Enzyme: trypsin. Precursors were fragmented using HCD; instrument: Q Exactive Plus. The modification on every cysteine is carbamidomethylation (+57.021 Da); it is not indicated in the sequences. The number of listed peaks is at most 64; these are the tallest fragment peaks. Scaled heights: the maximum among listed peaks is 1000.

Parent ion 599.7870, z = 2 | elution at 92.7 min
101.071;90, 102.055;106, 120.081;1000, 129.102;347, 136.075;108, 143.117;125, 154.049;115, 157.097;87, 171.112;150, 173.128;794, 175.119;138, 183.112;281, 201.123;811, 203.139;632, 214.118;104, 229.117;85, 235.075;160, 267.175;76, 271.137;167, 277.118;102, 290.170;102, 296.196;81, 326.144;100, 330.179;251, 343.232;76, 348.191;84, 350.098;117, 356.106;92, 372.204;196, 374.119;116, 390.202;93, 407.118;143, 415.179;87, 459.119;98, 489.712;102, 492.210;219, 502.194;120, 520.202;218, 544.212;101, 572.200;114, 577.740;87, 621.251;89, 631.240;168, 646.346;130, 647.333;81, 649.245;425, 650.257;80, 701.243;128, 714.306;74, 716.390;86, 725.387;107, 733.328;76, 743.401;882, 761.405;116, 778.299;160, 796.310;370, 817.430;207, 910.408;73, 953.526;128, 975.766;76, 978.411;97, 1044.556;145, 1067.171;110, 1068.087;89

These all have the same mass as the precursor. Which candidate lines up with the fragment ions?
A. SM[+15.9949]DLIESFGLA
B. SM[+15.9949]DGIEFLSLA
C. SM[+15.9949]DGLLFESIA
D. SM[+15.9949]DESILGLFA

Best fit: B

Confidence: 99%
Fragment assignments: [(203.139, "y2"), (290.170, "y3"), (235.075, "b2"), (350.098, "b3"), (407.118, "b4"), (520.202, "b5"), (649.245, "b6"), (796.310, "b7"), (502.194, "b5-H2O"), (631.240, "b6-H2O"), (778.299, "b7-H2O"), (978.411, "b9-H2O"), (492.210, "a5"), (621.251, "a6"), (330.179, "internal FLS-H2O"), (348.191, "internal FLS"), (390.202, "internal IEF"), (415.179, "internal DGIE"), (102.055, "immonium E"), (120.081, "immonium F")]